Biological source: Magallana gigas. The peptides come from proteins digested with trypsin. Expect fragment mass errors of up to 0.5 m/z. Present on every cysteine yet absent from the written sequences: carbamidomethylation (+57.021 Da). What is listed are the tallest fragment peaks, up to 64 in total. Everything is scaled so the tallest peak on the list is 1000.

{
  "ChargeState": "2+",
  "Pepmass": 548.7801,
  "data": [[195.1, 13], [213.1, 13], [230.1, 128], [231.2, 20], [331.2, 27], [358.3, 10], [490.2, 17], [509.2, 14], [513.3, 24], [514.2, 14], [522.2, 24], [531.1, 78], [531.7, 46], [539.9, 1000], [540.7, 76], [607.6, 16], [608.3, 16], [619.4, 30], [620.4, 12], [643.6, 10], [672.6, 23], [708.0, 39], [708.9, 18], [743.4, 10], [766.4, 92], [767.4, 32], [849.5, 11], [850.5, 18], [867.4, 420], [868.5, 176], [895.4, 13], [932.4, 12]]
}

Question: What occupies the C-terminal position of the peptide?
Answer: Lysine (K)

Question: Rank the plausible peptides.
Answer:
  TQTFEETIK - confident

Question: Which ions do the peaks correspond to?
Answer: y5+ 619.4, y6+ 766.4, y7+ 867.4, b2+ 230.1, b3+ 331.2, p-H2O++ 539.9, y5+ isotope 620.4, y6+ isotope 767.4, y7+ isotope 868.5

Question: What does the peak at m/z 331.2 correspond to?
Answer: m/z 331.2 corresponds to b3+, i.e. the first 3 residues (TQT), charge 1+.